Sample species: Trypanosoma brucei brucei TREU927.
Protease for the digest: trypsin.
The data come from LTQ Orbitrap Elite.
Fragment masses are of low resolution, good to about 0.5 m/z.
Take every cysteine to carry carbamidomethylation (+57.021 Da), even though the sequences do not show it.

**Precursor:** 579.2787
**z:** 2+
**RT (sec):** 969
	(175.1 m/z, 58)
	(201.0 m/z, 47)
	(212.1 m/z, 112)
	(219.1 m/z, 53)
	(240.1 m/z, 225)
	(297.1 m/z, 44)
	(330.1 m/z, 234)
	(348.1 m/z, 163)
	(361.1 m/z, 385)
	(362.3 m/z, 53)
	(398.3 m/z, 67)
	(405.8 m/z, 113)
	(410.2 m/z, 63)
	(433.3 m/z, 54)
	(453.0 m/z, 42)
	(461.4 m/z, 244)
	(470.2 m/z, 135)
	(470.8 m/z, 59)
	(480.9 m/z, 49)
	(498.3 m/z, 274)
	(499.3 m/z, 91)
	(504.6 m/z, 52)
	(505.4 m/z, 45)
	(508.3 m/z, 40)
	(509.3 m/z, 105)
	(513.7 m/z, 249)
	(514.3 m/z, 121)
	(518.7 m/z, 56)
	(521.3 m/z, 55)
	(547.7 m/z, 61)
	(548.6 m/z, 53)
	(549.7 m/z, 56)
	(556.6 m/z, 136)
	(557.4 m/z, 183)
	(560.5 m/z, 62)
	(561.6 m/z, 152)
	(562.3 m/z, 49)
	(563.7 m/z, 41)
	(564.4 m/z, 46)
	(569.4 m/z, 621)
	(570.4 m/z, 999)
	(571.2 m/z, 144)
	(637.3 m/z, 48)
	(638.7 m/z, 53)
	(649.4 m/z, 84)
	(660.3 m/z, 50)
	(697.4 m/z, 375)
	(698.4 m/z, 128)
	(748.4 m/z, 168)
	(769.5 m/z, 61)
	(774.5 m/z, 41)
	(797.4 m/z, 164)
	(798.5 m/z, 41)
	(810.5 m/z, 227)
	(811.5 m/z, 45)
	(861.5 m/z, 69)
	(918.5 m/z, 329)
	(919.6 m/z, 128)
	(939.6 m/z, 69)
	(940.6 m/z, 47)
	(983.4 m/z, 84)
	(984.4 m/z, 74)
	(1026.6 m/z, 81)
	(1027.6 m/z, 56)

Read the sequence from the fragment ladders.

Precursor m/z 579.2787, charge 2+, neutral mass 1156.543 Da.

y ions in order from the C-terminus, measured from water plus a proton (19.018):
y1 175.1: +156.1 = R
y2 361.1: +186.0 = W
y3 498.3: +137.2 = H
y4 569.4: +71.1 = A
y5 697.4: +128.0 = K/Q
y6 810.5: +113.1 = L/I
y7 939.6: +129.1 = E
y8 1026.6: +87.0 = S
The last y ion falls 131.0 short of MH+, which corresponds to M

In the b series, reading runs from the N-terminus and begins at a proton (1.007):
b2 219.1: +218.1 = a gap that fits A + F, or A + M(+15.99), or M + S (order open)
b3 348.1: +129.0 = E
b(n) 660.3: +312.2 = a gap consistent with R + R
b(n) 797.4: +137.1 = H
b(n) 983.4: +186.0 = W
Remaining mass between the last b ion and MH+ - H2O: 156.1 = R

Record: peptide MSELQAHWR, matched; mass 1156.545 Da, calculated. Caveat: nothing in these steps tells L from I or K from Q.

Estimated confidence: very strong
Assignments: 570.4 -> precursor-H2O²⁺, 569.4 -> y4, 361.1 -> y2, 697.4 -> y5, 498.3 -> y3, 513.7 -> y8²⁺, 461.4 -> b4 or y7-H2O²⁺, 330.1 -> b3-H2O, 810.5 -> y6, 797.4 -> b7, 348.1 -> b3, 698.4 -> y5 iso1, 405.8 -> y6²⁺, 499.3 -> y3 iso1, 983.4 -> b8, 1026.6 -> y8, 939.6 -> y7, 769.5 -> a7, 175.1 -> y1, 1027.6 -> y8 iso1, 433.3 -> a4, 362.3 -> y2 iso1, 219.1 -> b2, 660.3 -> b6, 940.6 -> y7 iso1, 811.5 -> y6 iso1, 798.5 -> b7 iso1